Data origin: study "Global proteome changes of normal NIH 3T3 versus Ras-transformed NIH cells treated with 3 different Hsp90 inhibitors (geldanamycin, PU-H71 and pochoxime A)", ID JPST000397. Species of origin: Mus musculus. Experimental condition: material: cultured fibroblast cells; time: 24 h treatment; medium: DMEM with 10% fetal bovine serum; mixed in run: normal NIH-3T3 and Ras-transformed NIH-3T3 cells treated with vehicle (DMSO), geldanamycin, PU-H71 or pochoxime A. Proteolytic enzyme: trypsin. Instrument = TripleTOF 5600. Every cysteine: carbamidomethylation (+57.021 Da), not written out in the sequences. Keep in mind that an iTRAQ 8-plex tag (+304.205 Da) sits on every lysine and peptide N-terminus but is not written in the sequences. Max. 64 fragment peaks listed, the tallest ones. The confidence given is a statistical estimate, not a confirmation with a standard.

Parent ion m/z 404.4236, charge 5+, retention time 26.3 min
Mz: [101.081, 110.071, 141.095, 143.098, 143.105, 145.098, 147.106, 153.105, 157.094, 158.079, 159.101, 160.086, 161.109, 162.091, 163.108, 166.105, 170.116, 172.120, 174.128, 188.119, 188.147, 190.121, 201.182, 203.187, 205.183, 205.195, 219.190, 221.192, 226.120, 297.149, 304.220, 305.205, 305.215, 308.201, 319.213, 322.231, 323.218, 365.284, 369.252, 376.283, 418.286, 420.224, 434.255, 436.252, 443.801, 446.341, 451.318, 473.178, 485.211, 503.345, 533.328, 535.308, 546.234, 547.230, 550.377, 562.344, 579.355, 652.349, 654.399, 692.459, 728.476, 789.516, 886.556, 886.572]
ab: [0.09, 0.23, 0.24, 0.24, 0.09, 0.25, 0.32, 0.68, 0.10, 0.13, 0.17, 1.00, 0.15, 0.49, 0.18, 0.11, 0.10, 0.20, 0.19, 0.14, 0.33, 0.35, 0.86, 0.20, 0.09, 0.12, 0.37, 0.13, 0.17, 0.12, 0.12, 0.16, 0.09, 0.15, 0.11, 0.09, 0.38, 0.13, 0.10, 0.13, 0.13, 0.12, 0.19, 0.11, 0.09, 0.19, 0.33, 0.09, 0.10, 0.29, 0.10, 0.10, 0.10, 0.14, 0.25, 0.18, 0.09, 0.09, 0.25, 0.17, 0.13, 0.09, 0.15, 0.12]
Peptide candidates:
* ETLEDGLPVHDGK (prob. 90%)
Formula: C74[13C]14H144N22[15N]2O29; Monoisotopic mass: 2017.0941 Da; Mass error: -6.2 ppm; Share of listed intensity explained: 7%; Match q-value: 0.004; From protein: Heme oxygenase 2 (Hmox2, O70252); Species: Mus musculus; Neutral mass: 2017.082 Da; Residues whose order the peaks leave open: L3-G12
What each peak is:
* 110.071 = imm(H)
* 305.215 = intact tag
* 434.255 = b1
* 451.318 = y1
* 535.308 = b2